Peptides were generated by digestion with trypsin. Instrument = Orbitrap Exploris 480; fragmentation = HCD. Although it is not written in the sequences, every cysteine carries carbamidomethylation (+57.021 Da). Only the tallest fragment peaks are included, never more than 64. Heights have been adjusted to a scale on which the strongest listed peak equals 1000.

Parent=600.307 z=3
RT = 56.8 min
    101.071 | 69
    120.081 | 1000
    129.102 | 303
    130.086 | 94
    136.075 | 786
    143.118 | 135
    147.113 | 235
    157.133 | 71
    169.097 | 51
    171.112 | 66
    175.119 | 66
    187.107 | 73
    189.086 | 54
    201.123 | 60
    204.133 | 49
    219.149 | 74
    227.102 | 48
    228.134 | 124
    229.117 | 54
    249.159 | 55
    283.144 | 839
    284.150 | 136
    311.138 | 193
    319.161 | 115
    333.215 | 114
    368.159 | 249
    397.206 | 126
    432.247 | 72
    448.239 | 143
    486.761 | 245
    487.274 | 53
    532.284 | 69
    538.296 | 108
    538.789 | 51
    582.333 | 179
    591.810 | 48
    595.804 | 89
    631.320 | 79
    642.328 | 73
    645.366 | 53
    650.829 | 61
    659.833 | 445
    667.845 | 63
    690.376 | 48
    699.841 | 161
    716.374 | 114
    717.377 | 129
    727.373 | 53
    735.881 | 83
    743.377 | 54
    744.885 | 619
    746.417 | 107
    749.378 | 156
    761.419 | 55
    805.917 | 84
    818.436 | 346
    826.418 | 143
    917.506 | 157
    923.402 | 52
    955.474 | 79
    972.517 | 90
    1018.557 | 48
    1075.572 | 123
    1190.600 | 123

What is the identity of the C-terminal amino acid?
The residue is lysine (K).

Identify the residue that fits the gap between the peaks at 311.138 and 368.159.
For a gap of 57.021, the match is glycine (G), with residue mass 57.021.

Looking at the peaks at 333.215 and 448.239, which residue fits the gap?
The interval measures 115.024 and matches asparagine (N) with deamidation, residue mass 115.027.

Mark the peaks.
147.113,y1 +K
333.215,y3 +SV
448.239,y4 +N(+0.98)
690.376,y6 +NK
761.419,y7 +A
818.436,y8 +G
917.506,y9 +V
1018.557,y10 +T
1075.572,y11 +G
538.296,y11++
1190.600,y12 +D
595.804,y12++
631.320,y13++ +A
659.833,y14++ +G
716.374,y15++ +L
744.885,y16++ +G
826.418,y17++ +Y
311.138,b2 +FY
368.159,b3 +G
129.102,y1-H2O
130.086,y1-NH3
650.829,y14-H2O++
735.881,y16-H2O++
283.144,a2
143.118,internal GL-CO
169.097,internal SV-H2O
171.112,internal GL
187.107,internal SV
201.123,internal TV
228.134,internal GLG
120.081,immonium F
136.075,immonium Y

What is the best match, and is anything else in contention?
* FYGLGADGTVGANKN(+0.98)SVK: 0.95

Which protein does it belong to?
Pyruvate-flavodoxin oxidoreductase (BT_1747, Q8A6X8, Bacteroides thetaiotaomicron), residues 423 to 440; number of other genes with the same peptide: 7.

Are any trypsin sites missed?
Total missed: 1 (after K14).

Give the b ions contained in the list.
b2 and b3.

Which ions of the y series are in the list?
y1, y3, y4, y6, y7, y8, y9, y10, y11, y12, y13, y14, y15, y16 and y17.